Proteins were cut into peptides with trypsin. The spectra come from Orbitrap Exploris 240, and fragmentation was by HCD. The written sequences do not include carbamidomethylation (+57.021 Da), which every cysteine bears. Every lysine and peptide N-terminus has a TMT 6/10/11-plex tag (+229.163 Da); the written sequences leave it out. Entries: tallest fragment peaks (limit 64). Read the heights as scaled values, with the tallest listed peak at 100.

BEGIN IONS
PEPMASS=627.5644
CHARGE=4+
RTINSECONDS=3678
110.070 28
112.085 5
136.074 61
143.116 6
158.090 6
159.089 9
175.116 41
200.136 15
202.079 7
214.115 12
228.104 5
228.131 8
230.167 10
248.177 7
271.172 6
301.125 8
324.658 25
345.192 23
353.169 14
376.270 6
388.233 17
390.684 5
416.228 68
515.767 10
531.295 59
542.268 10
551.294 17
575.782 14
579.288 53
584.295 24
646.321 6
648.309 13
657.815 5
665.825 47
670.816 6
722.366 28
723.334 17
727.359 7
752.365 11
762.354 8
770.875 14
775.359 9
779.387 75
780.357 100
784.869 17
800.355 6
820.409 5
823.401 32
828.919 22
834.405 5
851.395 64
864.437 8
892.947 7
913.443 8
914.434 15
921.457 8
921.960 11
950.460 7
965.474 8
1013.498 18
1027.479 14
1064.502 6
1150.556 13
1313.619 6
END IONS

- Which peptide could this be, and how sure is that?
  DAYSGGAVNLYHVREDGWIR
ID confidence: 99%

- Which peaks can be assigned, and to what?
  y1 175.12 | y4 531.30 | y5 646.32 | y6 775.36 | y8²⁺ 515.77 | y9²⁺ 584.30 | y10²⁺ 665.83 | y11²⁺ 722.37 | y12²⁺ 779.39 | y13²⁺ 828.92 | y14²⁺ 864.44 | y15²⁺ 892.95 | y16²⁺ 921.46 | b1 345.19 | b2 416.23 | b3 579.29 | b5 723.33 | b6 780.36 | b7 851.40 | b8 950.46 | b9 1064.50 | y1-NH3 158.09 | y2-NH3 271.17 | y7-H2O 913.44 | y7-NH3 914.43 | y8-NH3 1013.50 | y9-NH3 1150.56 | y9-NH3²⁺ 575.78 | y10-NH3 1313.62 | y12-NH3²⁺ 770.88 | y13-NH3²⁺ 820.41 | b4-H2O 648.31 | b6-H2O 762.35 | a2 388.23 | a3 551.29 | a6 752.37 | a7 823.40 | internal-NL-CO 200.14 | internal-SGG 202.08 | internal-VN 214.12 | internal-NL 228.13 | internal-YH 301.13 | imm(H) 110.07 | imm(R-NH3) 112.09 | imm(Y) 136.07 | imm(W) 159.09 | tag ion 230.17 | y16²⁺ 13C 921.96

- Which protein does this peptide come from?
  Proteasome subunit beta type-5 (Psmb5, O55234), residues 226 to 245.

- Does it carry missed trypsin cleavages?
  The count is 1, after R14.

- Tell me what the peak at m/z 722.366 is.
  That peak, m/z 722.366, is y11²⁺: the last 11 residues (LYHVREDGWIR), charge 2+.